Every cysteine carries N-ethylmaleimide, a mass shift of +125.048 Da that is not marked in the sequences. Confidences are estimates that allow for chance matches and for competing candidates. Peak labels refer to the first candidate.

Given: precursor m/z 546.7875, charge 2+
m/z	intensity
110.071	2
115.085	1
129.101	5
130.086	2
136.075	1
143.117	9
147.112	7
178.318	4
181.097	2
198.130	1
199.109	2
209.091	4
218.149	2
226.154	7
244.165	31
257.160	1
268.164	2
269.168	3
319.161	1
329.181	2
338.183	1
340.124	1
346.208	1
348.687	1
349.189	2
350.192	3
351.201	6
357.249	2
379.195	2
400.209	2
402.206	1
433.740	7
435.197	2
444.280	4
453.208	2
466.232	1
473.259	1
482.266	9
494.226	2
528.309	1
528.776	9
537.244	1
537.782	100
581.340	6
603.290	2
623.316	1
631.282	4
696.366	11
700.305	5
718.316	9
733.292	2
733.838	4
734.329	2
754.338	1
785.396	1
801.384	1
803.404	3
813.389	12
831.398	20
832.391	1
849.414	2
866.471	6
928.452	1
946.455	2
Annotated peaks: immonium H 110.071 | y1-H2O 129.101 | y1-NH3 130.086 | y1 147.112 | a2 199.109 | b2-H2O 209.091 | y2-H2O 226.154 | y2 244.165 | internal PGI 268.164 | internal HSL 338.183 | internal DHS 340.124 | y6²⁺ 348.687 | y3 357.249 | b4-H2O 379.195 | y8²⁺ 433.740 | y4 444.280 | internal IDHS 453.208 | y9-H2O²⁺ 473.259 | y9²⁺ 482.266 | b5-H2O 494.226 | prec-H2O²⁺ 537.782 | y5 581.340 | b6-H2O 631.282 | y6 696.366 | b7-H2O 718.316 | b8-H2O 831.398 | b8 849.414 | y8 866.471 | b9-H2O 928.452 | b9 946.455
Candidate: EPGIDHSLPK, secure
Modifications: none
Elemental formula: C48H77N13O16
Share of listed intensity explained: 73%
Cleavages seen: 8 of 9
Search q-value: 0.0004
Order not fixed by the main ion series: G3-I4

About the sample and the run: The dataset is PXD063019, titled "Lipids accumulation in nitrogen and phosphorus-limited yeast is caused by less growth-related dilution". The study covers Yarrowia lipolytica and Rhodotorula toruloides. Conditions of this sample: strain: IFO0880; material: cells; method: label-free data-dependent acquisition, Orbitrap Fusion Lumos. Peptides were generated by digestion with trypsin. Precursors were fragmented using HCD.